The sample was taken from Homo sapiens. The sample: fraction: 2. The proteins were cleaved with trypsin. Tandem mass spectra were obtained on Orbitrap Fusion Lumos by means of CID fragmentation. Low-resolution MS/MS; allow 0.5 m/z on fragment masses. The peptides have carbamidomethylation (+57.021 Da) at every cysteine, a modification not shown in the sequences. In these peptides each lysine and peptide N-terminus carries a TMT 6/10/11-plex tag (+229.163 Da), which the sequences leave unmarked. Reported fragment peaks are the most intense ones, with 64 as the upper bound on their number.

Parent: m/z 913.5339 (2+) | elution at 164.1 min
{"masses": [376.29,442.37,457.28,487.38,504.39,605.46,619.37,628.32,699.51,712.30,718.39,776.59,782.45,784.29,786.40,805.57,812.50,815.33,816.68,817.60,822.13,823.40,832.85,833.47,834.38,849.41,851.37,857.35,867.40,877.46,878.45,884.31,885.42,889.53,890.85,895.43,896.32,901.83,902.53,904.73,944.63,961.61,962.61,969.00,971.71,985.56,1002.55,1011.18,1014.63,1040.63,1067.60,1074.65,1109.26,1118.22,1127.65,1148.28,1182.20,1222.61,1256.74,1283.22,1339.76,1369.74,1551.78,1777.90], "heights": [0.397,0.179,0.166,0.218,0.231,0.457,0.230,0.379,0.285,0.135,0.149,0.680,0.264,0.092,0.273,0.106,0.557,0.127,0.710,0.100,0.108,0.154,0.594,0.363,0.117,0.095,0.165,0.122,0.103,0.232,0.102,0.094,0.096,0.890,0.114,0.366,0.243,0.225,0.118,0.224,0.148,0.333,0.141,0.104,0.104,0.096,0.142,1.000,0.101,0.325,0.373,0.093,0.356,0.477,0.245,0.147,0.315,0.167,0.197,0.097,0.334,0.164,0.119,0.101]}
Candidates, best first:
* NLLELVELADQALR | fairly high
Mods: only the fixed ones
Molecular formula: C78[13C]4H141N20[15N]O25
Calculated monoisotopic mass: 1825.0512 Da
Share of listed intensity explained: 19%
Source protein: Rotatin (RTTN, Q86VV8)
Measured neutral mass: 1825.053 Da
Fragment matches: [(487.38, "y_4"), (786.40, "y_7"), (1014.63, "y_9"), (1127.65, "y_10"), (1256.74, "y_11"), (1369.74, "y_12"), (457.28, "b_2"), (699.51, "b_4"), (812.50, "b_5"), (1040.63, "b_7"), (1339.76, "b_10"), (904.73, "prec-H2O^2")]